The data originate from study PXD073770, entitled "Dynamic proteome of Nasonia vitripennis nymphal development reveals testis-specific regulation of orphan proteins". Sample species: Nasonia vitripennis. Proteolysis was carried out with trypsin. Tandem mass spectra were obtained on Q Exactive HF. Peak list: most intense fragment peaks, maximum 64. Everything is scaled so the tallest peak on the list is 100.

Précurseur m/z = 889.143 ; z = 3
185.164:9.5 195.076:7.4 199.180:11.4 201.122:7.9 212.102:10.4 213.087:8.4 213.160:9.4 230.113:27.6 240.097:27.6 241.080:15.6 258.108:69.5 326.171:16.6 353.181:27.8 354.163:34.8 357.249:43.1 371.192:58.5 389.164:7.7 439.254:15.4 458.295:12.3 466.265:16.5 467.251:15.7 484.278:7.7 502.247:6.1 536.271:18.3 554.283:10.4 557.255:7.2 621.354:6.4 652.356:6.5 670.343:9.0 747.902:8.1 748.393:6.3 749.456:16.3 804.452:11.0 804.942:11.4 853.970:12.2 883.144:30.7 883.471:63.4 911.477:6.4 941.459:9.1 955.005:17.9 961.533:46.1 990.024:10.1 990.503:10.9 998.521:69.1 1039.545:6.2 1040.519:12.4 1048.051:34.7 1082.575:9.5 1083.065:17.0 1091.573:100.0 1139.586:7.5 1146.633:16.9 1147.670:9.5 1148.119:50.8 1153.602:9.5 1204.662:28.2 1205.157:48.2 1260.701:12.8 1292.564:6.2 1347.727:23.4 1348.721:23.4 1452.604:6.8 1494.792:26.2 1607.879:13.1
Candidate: QEIISVSSDVLFSNGKPDKYTPIK, 99%
Mods: none
Backbone bonds with an ion: 18 of 23
Source protein: Apolipophorins (100120378, A0A7M7G5E8)
Observed mass: 2664.407 Da
Peak assignments: int(VL-CO) = 185.164, int(IS) = 201.122, int(PD) = 213.087, int(VL) = 213.160, a2 = 230.113, b2-H2O = 240.097, b2-NH3 = 241.080, b2 = 258.108, b3-H2O = 353.181, b3-NH3 = 354.163, y3 = 357.249, b3 = 371.192, int(VSSD) = 389.164, y4 = 458.295, b4-H2O = 466.265, b4-NH3 = 467.251, b4 = 484.278, b5-NH3 = 554.283, y5 = 621.354, b6-H2O = 652.356, y13++ = 747.902, y6 = 749.456, y14++ = 804.452, y15++ = 853.970, parent-H2O+++ = 883.144, parent-NH3+++ = 883.471, y16++ = 911.477, b9-H2O = 941.459, y17++ = 955.005, y8 = 961.533, y18-NH3++ = 990.024, y18++ = 998.521, y19-NH3++ = 1039.545, b10-H2O = 1040.519, y19++ = 1048.051, y20-H2O++ = 1082.575, y20-NH3++ = 1083.065, y20++ = 1091.573, y21-NH3++ = 1139.586, y10 = 1146.633, y21++ = 1148.119, b11-H2O = 1153.602, y22++ = 1204.662, y22++ iso1 = 1205.157, y11 = 1260.701, y12 = 1347.727, y12 iso1 = 1348.721, y13 = 1494.792, y14 = 1607.879